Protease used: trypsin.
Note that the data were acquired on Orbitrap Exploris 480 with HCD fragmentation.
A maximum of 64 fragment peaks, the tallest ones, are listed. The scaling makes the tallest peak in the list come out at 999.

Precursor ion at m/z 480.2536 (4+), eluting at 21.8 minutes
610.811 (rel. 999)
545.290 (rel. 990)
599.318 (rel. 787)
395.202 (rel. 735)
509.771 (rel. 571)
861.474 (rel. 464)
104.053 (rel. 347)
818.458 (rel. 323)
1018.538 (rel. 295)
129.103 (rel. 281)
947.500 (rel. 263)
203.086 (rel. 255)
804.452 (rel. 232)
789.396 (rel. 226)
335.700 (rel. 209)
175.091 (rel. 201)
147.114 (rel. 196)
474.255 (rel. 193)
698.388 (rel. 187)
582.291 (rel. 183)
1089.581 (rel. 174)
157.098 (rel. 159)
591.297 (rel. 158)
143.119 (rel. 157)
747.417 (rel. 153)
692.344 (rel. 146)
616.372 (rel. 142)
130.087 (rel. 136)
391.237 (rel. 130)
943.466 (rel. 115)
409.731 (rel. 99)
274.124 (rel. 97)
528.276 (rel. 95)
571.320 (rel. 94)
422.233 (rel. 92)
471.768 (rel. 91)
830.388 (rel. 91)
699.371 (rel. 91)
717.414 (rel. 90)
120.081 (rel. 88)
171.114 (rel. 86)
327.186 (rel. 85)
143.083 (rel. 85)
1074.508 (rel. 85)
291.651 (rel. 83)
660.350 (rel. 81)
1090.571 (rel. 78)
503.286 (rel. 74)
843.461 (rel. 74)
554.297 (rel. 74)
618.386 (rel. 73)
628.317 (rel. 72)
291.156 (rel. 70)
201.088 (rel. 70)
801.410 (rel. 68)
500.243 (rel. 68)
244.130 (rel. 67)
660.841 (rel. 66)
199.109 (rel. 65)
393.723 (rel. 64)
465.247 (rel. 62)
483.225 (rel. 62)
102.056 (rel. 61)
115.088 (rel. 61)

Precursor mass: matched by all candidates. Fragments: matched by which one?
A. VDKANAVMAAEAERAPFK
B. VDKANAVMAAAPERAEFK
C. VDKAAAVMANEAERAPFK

A: VDKANAVMAAEAERAPFK. Count the b and y ions that match: 17 for A, 13 for B and 8 for C.

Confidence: 99%
Annotation:
* 102.056 = imm. E
* 104.053 = imm. M
* 115.088 = int AA-CO
* 120.081 = imm. F
* 129.103 = y1-H2O
* 130.087 = y1-NH3
* 143.083 = int AA
* 143.119 = int AV-CO
* 147.114 = y1
* 171.114 = int AV
* 175.091 = int MA-CO
* 199.109 = b4-NH3++
* 201.088 = int AE
* 203.086 = int MA
* 244.130 = int DK
* 274.124 = int MAA
* 291.156 = b6-H2O++
* 291.651 = b6-NH3++
* 391.237 = y3
* 409.731 = y7++
* 465.247 = y8-H2O++
* 474.255 = y8++
* 509.771 = y9++
* 528.276 = b5
* 545.290 = y10++
* 571.320 = a6
* 582.291 = b6-NH3
* 591.297 = b17+++
* 599.318 = b6
* 610.811 = y11++
* 660.350 = y12++
* 698.388 = b7
* 747.417 = y6
* 818.458 = y7
* 947.500 = y8
* 1018.538 = y9
* 1089.581 = y10